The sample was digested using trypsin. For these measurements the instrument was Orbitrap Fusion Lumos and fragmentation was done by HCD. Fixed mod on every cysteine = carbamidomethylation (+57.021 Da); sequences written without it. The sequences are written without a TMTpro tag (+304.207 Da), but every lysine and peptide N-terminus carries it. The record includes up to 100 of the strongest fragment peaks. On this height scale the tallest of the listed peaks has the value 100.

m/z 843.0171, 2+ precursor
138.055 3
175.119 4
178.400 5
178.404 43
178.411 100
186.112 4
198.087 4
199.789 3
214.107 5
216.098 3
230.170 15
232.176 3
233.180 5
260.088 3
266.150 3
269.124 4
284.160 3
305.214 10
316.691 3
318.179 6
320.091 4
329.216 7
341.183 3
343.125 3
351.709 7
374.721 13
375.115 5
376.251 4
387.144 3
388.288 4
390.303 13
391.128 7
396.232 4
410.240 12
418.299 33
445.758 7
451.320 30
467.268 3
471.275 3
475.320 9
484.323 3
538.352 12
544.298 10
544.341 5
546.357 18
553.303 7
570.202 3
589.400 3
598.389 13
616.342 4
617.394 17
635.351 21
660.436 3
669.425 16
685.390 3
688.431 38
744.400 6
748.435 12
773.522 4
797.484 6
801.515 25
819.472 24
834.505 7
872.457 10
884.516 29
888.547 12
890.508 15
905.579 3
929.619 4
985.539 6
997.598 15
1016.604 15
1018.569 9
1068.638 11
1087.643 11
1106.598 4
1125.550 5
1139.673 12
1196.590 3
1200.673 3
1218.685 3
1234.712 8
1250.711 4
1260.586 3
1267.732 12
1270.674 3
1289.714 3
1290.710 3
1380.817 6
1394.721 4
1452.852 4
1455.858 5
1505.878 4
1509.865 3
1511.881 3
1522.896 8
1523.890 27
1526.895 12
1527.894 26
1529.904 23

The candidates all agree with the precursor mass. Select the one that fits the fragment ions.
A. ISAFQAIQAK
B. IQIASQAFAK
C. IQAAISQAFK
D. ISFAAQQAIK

Select C (IQAAISQAFK). b and y ions that find a matching peak: 4 for A, 8 for B, 18 for C and 4 for D.

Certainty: very strong, 99%
Assignments:
whole tag 305.214
a1 390.303
b1 418.299
y1 451.320
b2 546.357
a3 589.400
y2 598.389
b3 617.394
a4 660.436
y3 669.425
b4 688.431
a5 773.522
y4 797.484
b5 801.515
p-NH3 2+ 834.505
y5 884.516
b6 888.547
y6 997.598
b7 1016.604
y7 1068.638
b8 1087.643
y8 1139.673
b9 1234.712
y9-NH3 1250.711
y9 1267.732